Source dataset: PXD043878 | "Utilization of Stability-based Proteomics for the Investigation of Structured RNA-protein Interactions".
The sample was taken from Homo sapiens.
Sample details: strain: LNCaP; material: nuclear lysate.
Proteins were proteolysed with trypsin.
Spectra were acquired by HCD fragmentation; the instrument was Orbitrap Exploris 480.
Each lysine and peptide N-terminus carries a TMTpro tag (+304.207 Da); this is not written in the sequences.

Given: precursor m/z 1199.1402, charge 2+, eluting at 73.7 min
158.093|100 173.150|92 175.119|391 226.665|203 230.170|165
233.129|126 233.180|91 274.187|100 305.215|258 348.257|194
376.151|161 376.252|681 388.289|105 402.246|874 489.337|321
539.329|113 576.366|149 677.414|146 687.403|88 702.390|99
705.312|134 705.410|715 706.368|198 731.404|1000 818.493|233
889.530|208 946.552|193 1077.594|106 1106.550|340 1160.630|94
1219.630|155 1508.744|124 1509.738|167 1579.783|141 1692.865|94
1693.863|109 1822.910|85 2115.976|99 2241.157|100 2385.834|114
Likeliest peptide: ALSEIAGMTLPYDTLDQVR (99%)
Modified residues: only the fixed ones | Formula: C99[13C]7H174N24[15N]2O34S | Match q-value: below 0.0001 | Protein: NADH-ubiquinone oxidoreductase 75 kDa subunit, mitochondrial (NDUFS1, P28331) | Location: 625-643 | Taxon: Homo sapiens | Precursor neutral mass: 2396.266 Da
Fragment ions: 731.404 y6 | 402.246 y3 | 705.410 b4 | 376.252 b1 | 175.119 y1 | 1106.550 y9 | 489.337 b2 | 305.215 tag ion | 818.493 b5 | 889.530 b6 | 348.257 a1 | 946.552 b7 | 1509.738 y13 M+1 | 376.151 int. PYD | 1219.630 y10 | 576.366 b3 | 677.414 a4 | 1579.783 y14 | 705.312 int. PYDTLD | 1508.744 y13 | 1693.863 y15 M+1 | 1077.594 b8 | 158.093 y1-NH3 | 274.187 y2 | 1160.630 b9-H2O | 1692.865 y15 | 687.403 b4-H2O